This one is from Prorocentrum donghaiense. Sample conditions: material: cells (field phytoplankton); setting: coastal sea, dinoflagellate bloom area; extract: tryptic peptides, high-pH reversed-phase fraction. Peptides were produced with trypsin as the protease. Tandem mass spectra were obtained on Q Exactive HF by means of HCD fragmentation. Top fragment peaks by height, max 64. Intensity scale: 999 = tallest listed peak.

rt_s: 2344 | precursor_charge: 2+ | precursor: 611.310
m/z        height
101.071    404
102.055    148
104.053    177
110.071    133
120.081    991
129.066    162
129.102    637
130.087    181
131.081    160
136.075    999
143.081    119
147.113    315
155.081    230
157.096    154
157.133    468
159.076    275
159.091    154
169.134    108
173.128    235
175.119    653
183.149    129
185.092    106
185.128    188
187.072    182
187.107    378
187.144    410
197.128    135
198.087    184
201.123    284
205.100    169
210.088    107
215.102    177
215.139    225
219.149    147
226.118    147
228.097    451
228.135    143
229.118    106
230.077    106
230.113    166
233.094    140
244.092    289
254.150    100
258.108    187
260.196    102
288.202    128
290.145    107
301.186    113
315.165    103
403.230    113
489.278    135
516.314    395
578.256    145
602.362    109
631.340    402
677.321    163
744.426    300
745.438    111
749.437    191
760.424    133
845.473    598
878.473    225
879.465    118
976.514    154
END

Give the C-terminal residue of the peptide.
R (arginine).

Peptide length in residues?
Residue count: 11.

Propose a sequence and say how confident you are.
GSTMTLDLLDR
Certainty: 0.99

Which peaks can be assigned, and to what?
175.119 (y1) | 290.145 (y2) | 403.230 (y3) | 516.314 (y4) | 631.340 (y5) | 744.426 (y6) | 845.473 (y7) | 976.514 (y8) | 228.097 (b3-H2O) | 104.053 (immonium M)

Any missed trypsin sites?
Count: 0.